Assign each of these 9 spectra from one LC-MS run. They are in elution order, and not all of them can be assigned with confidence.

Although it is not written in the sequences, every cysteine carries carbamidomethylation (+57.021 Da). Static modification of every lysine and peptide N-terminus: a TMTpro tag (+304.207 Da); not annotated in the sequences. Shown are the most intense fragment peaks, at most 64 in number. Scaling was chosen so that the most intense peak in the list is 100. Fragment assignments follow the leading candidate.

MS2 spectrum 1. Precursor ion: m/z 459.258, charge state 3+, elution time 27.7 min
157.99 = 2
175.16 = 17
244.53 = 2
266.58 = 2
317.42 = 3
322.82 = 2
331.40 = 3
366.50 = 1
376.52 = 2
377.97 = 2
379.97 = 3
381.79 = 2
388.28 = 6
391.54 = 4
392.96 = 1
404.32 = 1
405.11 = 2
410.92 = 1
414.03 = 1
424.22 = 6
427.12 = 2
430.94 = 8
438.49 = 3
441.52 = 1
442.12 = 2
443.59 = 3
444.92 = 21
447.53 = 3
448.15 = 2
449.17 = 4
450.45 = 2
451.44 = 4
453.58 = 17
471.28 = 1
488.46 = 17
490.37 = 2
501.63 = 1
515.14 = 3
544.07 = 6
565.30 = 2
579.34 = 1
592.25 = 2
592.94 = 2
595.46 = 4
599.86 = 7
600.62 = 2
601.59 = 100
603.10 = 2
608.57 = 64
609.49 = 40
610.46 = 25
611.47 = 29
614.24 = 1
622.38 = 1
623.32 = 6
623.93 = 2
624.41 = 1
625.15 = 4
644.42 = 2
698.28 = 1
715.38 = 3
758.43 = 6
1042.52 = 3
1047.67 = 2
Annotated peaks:
y1: 175.16
y3: 391.54
y4: 488.46
y6: 715.38
b1: 376.52
b3++: 331.40
b5++: 444.92
b7++: 544.07
y5 or b8++: 601.59
parent-H2O+++: 453.58
Peptide matches: {"ARENIPTDR": "99%"}
Modified residues: only the fixed ones
Chemical formula: C51[13C]7H99N17[15N]2O19

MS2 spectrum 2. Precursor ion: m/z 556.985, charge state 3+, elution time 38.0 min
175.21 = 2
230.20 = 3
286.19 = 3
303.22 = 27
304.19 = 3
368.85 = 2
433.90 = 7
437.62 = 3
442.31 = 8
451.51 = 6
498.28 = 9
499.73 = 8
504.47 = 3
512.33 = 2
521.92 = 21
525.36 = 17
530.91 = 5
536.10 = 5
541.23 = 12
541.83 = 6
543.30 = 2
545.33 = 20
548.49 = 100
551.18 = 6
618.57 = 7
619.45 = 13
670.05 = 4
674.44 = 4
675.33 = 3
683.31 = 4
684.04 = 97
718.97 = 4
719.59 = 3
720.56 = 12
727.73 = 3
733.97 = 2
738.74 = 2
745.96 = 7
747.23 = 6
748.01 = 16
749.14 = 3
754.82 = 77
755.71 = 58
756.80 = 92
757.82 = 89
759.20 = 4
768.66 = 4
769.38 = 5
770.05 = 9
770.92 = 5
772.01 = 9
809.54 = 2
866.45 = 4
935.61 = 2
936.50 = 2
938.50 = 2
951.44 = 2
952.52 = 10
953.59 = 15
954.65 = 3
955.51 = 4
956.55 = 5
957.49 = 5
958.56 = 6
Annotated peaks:
y1: 175.21
y2: 303.22
y4: 545.33
y5: 674.44
y7++: 618.57
b2: 866.45
b3++: 498.28
b5++: 619.45
b6++: 684.04
b7++: 748.01
y2-NH3: 286.19
Peptide matches: {"EKEELEQR": "90%"}
Modified residues: only the fixed ones
Chemical formula: C59[13C]14H123N15[15N]4O24

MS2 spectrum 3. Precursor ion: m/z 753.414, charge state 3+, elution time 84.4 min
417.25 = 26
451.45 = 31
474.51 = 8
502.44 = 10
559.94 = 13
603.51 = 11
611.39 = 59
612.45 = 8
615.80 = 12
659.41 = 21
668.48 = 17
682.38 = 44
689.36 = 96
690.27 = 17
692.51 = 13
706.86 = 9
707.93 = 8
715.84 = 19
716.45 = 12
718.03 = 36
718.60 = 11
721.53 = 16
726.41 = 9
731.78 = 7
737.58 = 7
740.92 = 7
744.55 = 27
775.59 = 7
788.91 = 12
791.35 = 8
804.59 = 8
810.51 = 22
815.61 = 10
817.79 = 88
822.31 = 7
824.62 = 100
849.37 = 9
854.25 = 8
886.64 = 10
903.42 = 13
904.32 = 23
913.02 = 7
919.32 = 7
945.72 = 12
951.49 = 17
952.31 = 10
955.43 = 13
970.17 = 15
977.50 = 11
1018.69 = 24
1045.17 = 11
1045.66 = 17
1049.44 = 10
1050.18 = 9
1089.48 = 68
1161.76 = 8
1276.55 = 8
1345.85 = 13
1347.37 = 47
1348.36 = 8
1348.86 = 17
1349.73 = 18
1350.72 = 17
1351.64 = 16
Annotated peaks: no ion series assigned
Peptide matches: not identified

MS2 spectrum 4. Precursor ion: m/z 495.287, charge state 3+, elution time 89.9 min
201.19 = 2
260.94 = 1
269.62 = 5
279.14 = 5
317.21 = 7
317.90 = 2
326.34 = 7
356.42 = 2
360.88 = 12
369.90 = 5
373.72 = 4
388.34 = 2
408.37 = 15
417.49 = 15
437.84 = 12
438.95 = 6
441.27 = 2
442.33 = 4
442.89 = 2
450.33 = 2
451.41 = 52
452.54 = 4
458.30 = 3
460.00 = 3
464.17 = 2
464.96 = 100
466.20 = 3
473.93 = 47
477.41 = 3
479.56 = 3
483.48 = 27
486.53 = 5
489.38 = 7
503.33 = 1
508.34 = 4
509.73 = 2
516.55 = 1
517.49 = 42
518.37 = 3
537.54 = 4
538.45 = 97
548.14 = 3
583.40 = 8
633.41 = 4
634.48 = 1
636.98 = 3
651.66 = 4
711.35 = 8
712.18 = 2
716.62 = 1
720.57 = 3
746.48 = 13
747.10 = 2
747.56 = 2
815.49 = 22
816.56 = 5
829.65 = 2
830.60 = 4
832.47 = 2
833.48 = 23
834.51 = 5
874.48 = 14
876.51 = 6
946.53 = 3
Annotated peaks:
y1: 451.41
y2: 538.45
y3: 651.66
y3++: 326.34
y4++: 369.90
b2: 583.40
b3: 746.48
b4: 833.48
b4++: 417.49
b5: 946.53
b5++: 473.93
b6++: 517.49
y4-H2O: 720.57
y4-H2O++: 360.88
b4-H2O: 815.49
b4-H2O++: 408.37
b5-H2O++: 464.96
y1 M+1: 452.54
b4-H2O M+1: 816.56
b4 M+1: 834.51
Peptide matches: {"FMYSLSK": "99%"}
Modified residues: only the fixed ones
Chemical formula: C57[13C]14H112N10[15N]4O17S

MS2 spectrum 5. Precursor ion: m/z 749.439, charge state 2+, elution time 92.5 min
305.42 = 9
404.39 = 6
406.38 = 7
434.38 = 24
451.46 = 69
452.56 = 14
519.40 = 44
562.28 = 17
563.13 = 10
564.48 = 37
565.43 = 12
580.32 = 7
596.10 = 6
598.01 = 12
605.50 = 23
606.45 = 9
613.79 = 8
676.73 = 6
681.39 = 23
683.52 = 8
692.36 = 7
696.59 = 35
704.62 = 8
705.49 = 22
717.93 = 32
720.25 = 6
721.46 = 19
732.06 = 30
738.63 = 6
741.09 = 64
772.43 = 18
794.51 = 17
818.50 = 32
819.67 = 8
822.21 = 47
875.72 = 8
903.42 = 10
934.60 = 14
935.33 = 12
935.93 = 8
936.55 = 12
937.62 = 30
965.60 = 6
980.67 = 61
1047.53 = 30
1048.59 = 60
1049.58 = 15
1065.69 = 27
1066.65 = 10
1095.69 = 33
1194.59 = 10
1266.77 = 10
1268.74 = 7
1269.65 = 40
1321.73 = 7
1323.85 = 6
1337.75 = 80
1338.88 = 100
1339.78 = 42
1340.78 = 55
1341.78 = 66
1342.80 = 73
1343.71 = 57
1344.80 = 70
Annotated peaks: no ion series assigned
Peptide matches: no confident match

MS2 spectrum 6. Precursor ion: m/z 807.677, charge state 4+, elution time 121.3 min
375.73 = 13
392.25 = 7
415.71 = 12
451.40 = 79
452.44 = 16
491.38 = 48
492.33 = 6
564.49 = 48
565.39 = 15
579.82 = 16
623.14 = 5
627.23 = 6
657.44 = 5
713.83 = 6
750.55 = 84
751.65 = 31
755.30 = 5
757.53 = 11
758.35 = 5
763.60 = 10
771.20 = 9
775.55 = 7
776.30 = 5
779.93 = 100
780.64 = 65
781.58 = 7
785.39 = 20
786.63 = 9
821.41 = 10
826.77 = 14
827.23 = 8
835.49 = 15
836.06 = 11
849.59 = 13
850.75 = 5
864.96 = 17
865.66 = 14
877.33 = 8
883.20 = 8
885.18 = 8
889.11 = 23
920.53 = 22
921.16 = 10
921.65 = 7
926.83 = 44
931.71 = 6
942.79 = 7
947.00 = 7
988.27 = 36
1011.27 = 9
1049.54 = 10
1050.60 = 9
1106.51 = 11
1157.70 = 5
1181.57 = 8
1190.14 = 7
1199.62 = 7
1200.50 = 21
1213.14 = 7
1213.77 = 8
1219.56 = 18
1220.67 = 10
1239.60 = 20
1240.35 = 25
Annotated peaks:
y1: 451.40
y2: 564.49
y3: 750.55
y4: 849.59
y11++: 835.49
y12++: 885.18
y18++: 1213.14
b1: 392.25
b2: 491.38
b8: 1157.70
b12++: 779.93
b14++: 864.96
b16++: 1011.27
b19++: 1190.14
b20++: 1239.60
b4-H2O: 657.44
b12-H2O++: 771.20
a5: 775.55
y1 M+1: 452.44
b2 M+1: 492.33
y2 M+1: 565.39
y3 M+1: 751.65
y4 M+1: 850.75
Peptide matches: {"SVPSQPQESTNVGLYEGDWVWLK": "90%"}
Modified residues: only the fixed ones
Chemical formula: C135[13C]14H225N31[15N]4O44

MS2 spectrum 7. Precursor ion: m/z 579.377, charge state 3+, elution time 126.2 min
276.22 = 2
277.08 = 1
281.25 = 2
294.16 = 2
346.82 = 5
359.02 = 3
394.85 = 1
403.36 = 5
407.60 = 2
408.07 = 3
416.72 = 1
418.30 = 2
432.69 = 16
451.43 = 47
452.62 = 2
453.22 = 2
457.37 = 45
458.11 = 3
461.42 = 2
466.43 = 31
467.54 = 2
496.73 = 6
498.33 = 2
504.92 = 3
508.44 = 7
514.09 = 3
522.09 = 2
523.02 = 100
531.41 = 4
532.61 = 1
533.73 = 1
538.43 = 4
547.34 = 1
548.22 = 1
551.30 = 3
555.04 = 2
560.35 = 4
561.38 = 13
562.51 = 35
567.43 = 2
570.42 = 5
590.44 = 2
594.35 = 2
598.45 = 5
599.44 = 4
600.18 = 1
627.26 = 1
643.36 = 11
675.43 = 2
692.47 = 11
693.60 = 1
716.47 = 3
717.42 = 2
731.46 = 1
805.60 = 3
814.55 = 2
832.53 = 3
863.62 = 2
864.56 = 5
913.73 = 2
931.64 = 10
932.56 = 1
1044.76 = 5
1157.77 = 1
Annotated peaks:
y1: 451.43
y3: 692.47
y3++: 346.82
y4: 805.60
y4++: 403.36
b5: 832.53
b6: 931.64
b6++: 466.43
b7: 1044.76
b7++: 523.02
b9++: 643.36
y2-H2O: 561.38
y2-NH3: 562.51
b5-H2O: 814.55
b5-H2O++: 408.07
b6-H2O++: 457.37
b7-H2O++: 514.09
b8-H2O++: 570.42
y1 M+1: 452.62
y3 M+1: 693.60
b6 M+1: 932.56
Peptide matches: {"LAELTVLLQK": "99%"}
Modified residues: only the fixed ones
Chemical formula: C68[13C]14H144N14[15N]4O21

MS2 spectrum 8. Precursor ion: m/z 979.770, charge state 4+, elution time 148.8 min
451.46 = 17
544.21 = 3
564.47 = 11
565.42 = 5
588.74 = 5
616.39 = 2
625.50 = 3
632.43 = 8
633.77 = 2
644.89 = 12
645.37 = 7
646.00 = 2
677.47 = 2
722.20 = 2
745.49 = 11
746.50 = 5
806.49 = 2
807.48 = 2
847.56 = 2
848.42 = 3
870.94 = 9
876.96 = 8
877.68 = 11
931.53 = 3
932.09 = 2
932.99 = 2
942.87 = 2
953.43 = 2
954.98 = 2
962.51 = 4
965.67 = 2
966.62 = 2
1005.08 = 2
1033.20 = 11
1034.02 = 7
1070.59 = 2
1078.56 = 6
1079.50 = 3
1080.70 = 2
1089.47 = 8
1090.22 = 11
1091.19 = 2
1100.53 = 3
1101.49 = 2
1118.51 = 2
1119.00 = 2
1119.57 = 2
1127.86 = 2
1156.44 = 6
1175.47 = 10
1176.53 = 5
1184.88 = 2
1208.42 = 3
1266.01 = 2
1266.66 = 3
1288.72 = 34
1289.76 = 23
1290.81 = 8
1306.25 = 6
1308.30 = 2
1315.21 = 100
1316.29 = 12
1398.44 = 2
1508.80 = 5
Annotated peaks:
y1: 451.46
y2: 564.47
y4: 806.49
y7++: 625.50
b3: 632.43
b4: 745.49
b6: 931.53
b8: 1175.47
b9: 1288.72
b17++: 1070.59
b9++ or y8-H2O++: 644.89
y2 M+1: 565.42
b4 M+1: 746.50
b8 M+1: 1176.53
b9 M+1: 1289.76
Peptide matches: {"LTIIGEEDLPPGEVDQELIEDGQWEEILK": "90%"}
Modified residues: only the fixed ones
Chemical formula: C163[13C]14H281N35[15N]4O59

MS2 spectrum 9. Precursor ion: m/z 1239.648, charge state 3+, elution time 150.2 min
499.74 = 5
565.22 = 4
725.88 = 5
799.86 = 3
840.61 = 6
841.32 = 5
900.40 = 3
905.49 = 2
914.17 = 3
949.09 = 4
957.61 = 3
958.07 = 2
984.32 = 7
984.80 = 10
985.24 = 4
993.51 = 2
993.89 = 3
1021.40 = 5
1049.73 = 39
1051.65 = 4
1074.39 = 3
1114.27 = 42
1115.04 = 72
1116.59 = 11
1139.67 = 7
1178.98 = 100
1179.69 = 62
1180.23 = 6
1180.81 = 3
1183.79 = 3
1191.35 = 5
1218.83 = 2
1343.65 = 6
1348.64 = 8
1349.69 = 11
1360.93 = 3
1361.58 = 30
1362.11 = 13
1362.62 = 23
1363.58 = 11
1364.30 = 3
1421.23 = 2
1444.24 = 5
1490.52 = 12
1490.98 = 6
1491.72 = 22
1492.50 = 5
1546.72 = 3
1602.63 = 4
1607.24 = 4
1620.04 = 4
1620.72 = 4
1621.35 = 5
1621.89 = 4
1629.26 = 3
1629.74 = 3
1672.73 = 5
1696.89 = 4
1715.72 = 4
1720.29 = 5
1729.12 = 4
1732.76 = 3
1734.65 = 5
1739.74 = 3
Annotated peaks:
y9: 1021.40
y13: 1361.58
y14: 1490.52
y16: 1732.76
b2: 565.22
b9++: 840.61
b10++: 914.17
b11++: 957.61
b13++: 1049.73
b14++: 1114.27
b15++: 1178.98
b19++: 1348.64
y13-H2O: 1343.65
a5: 1179.69
Peptide matches: {"FLKPLIETEFSALEEPGGESELTESLQD": "90%"}
Modified residues: only the fixed ones
Chemical formula: C154[13C]14H264N32[15N]4O57

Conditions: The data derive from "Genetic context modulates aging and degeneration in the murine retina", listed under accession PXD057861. The sample was obtained from Mus musculus. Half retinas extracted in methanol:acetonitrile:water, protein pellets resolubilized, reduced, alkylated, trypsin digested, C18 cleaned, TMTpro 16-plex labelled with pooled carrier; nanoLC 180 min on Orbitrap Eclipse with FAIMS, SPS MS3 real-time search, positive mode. Conditions of this sample: material: retina; mixed conditions: nine mouse strains at 4, 12 and 18 months, both sexes, plus pooled carrier channel. Digest: trypsin. Fragmentation was carried out by CID, with Orbitrap Eclipse as the instrument. Fragment m/z values are accurate only to about 0.5.